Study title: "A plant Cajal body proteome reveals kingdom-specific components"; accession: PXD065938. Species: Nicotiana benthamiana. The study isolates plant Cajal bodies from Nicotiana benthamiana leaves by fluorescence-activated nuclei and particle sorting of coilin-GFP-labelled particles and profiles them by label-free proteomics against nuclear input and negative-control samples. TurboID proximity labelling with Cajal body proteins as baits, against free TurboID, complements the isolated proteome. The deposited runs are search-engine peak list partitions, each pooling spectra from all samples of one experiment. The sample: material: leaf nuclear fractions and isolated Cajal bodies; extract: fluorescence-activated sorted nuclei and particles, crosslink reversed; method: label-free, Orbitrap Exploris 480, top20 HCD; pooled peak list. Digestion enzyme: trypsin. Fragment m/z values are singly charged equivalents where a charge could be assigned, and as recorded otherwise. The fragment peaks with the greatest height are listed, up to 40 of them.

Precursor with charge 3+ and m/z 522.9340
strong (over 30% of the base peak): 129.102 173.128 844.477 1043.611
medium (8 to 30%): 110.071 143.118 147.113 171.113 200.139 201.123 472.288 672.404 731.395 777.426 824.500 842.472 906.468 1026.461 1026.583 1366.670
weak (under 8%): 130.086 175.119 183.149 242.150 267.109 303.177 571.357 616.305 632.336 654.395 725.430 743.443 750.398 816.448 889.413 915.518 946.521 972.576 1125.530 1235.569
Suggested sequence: SLLQVHGDTPTDGAR
Confidence: very high, 99%
Molecular formula: C65H107N21O24 | Error: +0.2 ppm | Explained intensity: 22% | Cleavages seen: 6 of 14 | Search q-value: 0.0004 | Measured neutral mass: 1565.780 Da | Order not fixed by the main ion series: S1-L2, L3-Q4, H6-T9, P10-D12, G13-A14
Peak labels: 110.071 [immonium H], 173.128 [a2], 175.119 [y1], 201.123 [b2], 303.177 [y3], 616.305 [y6], 1026.461 [y10], 1125.530 [y11], 1235.569 [y12-H2O], 1366.670 [y13]